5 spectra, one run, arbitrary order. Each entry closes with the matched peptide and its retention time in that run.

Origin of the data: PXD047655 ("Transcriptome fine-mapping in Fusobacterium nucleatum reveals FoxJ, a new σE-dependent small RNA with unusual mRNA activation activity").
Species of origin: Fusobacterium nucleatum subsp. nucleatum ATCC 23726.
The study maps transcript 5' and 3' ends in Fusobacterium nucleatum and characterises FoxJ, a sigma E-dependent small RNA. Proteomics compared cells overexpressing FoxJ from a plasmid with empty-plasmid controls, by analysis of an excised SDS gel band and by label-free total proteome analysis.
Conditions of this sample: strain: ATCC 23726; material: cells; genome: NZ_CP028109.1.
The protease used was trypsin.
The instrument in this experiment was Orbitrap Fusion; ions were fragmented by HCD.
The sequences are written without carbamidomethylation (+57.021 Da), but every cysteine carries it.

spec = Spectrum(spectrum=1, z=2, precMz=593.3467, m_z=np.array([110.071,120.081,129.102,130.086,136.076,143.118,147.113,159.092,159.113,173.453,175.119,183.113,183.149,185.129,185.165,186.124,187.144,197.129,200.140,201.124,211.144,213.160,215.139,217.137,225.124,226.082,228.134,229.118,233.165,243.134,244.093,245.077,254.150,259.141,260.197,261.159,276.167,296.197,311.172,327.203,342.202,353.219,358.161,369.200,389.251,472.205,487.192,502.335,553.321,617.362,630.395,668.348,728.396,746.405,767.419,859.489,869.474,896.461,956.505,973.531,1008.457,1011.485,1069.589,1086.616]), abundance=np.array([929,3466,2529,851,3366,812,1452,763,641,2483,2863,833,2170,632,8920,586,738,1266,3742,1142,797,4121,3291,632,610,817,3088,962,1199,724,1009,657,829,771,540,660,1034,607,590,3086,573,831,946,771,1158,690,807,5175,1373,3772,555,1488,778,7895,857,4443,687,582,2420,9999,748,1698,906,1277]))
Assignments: 175.12 [y1], 185.17 [a2], 187.14 [IT-28 internal], 197.13 [IT-18 internal], 200.14 [LN-28 internal], 201.12 [DL-28 internal], 213.16 [b2], 215.14 [IT internal], 228.13 [LN internal], 229.12 [DL internal], 245.08 [ED internal], 259.14 [y2-17], 276.17 [y2], 327.20 [b3], 342.20 [DLI internal], 358.16 [IED internal], 389.25 [y3], 472.21 [NIED internal], 502.34 [y4], 617.36 [y5], 728.40 [y6-18], 746.41 [y6], 859.49 [y7], 956.51 [y8-17], 973.53 [y8], 1069.59 [y9-17], 1086.62 [y9]
Shortlist:
  VLNIEDLITR (99%)
Likely co-fragmented peptide: EIGVIASVDEVDAIGHR, charge 3, m/z 593.98; its peaks: 243.13 [b2], 369.20 [y3], 553.32 [y5], 668.35 [y6], 767.42 [y7], 896.46 [y8], 1011.49 [y9]
Elution time: 107.7 minutes

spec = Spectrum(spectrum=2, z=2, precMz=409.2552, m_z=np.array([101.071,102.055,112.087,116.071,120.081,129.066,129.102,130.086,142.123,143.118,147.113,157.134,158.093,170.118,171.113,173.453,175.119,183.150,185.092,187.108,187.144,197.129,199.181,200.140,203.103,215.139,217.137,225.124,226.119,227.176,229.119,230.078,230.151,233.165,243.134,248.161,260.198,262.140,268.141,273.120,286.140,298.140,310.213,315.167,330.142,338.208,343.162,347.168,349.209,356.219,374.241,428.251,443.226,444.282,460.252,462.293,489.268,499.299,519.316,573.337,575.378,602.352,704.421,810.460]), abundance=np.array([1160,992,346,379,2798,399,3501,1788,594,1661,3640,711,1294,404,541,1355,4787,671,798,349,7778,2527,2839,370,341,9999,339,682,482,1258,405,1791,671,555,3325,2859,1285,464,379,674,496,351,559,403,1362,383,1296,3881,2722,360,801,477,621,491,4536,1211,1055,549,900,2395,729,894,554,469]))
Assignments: 102.06 [immonium E], 129.10 [y1-18], 130.09 [y1-17], 147.11 [y1], 215.14 [a2], 225.12 [b2-18], 230.15 [y2-18], 243.13 [b2], 248.16 [y2], 338.21 [b3-18], 349.21 [y3], 356.22 [b3], 444.28 [y4-18], 462.29 [y4], 575.38 [y5], 704.42 [y6]
Shortlist:
  IEILTTK (99%)
Elution time: 57.8 minutes

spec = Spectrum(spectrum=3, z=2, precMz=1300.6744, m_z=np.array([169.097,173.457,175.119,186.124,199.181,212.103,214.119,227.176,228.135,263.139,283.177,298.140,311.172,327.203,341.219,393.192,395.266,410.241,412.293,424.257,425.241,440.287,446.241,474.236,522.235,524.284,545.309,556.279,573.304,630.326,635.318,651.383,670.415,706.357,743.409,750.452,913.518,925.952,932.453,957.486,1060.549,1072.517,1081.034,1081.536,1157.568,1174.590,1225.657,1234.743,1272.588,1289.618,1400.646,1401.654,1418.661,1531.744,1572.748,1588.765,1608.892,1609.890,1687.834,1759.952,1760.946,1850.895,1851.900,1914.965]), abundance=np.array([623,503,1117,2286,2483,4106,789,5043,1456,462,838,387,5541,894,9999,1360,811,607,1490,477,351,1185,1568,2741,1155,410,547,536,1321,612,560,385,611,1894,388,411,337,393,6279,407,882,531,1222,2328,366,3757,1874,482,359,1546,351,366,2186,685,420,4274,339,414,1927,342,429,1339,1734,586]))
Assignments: 175.12 [y1], 186.12 [NV-28 internal], 199.18 [a2], 212.10 [PN internal], 214.12 [NV internal], 227.18 [b2], 228.14 [LN internal], 263.14 [VY internal], 298.14 [PEA internal], 311.17 [NVP internal], 327.20 [LNV internal], 341.22 [b3], 393.19 [y3], 410.24 [VPNV internal], 412.29 [a4], 424.26 [LNVP internal], 440.29 [b4], 474.24 [PNVY internal], 522.24 [y4], 573.30 [PNVYV internal], 630.33 [PNVYVG internal], 635.32 [y5], 651.38 [b6], 706.36 [y6], 750.45 [b7], 913.52 [b8], 925.95 [y16^2+], 932.45 [y8], 1060.55 [y9], 1072.52 [y19-17^2+], 1081.03 [y19^2+], 1081.54 [y19^2+ isotope], 1157.57 [y10-17], 1174.59 [y10], 1272.59 [y11-17], 1289.62 [y11], 1400.65 [y12-18], 1401.65 [y12-18 isotope], 1418.66 [y12], 1531.74 [y13], 1588.77 [y14], 1687.83 [y15], 1850.90 [y16], 1851.90 [y16 isotope]
Shortlist:
  ILNVPNVYVGIEDNKPEAIESMR (99%)
Elution time: 99.5 minutes

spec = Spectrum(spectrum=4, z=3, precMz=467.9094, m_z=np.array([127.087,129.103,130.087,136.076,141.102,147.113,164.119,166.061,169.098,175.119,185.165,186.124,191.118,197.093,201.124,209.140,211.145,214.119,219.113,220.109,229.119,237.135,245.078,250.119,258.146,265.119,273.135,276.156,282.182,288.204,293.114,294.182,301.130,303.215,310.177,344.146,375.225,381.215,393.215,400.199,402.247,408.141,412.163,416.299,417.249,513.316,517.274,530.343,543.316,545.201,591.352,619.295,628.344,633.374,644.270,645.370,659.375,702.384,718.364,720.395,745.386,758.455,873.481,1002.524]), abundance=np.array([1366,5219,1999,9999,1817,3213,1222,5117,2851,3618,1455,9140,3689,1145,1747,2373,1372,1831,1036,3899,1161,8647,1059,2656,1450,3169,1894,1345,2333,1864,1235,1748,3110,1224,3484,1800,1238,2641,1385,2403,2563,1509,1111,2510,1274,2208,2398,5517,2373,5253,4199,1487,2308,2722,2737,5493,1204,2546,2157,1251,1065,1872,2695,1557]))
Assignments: 129.10 [y1-18], 130.09 [y1-17], 136.08 [immonium Y], 147.11 [y1], 209.14 [a2], 237.14 [b2], 303.22 [y2], 344.15 [DLD internal], 400.20 [b3], 408.14 [YED internal], 416.30 [y3], 513.32 [y4-17], 530.34 [y4], 545.20 [HYED internal], 628.34 [y5-17], 644.27 [b5], 645.37 [y5], 758.46 [y6], 873.48 [y7], 1002.52 [y8]
Shortlist:
  VHYEDLDNLRK (99%)
Elution time: 53.8 minutes

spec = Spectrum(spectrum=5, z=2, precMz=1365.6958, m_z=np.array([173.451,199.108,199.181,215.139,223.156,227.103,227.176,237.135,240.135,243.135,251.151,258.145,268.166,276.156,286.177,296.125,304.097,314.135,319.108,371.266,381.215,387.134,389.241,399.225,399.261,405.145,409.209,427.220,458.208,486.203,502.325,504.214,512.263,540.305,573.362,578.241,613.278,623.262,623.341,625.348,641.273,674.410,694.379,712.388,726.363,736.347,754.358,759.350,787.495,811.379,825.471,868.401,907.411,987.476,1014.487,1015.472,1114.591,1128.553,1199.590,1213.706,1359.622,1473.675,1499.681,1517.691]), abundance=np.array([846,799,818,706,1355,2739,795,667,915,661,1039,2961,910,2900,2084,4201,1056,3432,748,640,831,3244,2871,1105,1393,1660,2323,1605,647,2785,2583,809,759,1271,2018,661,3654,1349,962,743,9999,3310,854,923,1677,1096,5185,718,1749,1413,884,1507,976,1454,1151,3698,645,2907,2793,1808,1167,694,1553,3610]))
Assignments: 199.11 [TP internal], 199.18 [II-28 internal], 215.14 [IT internal], 223.16 [HI-28 internal], 227.10 [PE internal], 227.18 [II internal], 237.14 [VH internal], 243.14 [IE internal], 251.15 [HI internal], 258.15 [y2-18], 268.17 [ITA-18 internal], 276.16 [y2], 286.18 [ITA internal], 296.13 [PES-18 internal], 304.10 [b3], 314.14 [PES internal], 319.11 [CGT internal], 387.13 [b4-18], 389.24 [y3], 399.26 [IITA internal], 405.15 [b4], 427.22 [PESI internal], 486.20 [b5-18], 502.33 [y4], 504.21 [b5], 540.31 [PESII internal], 573.36 [y5], 613.28 [a6], 623.26 [b6-18], 641.27 [b6], 674.41 [y6], 726.36 [a7], 736.35 [b7-18], 754.36 [b7], 759.35 [b15^2+], 787.50 [y7], 811.38 [b8], 868.40 [b9], 987.48 [a10], 1015.47 [b10], 1128.55 [b11], 1199.59 [b12], 1213.71 [y11], 1359.62 [b13], 1499.68 [b15-18], 1517.69 [b15]
Shortlist:
  DGMTVHIGGFIACGTPESIITALIEK (99%)
Elution time: 132.1 minutes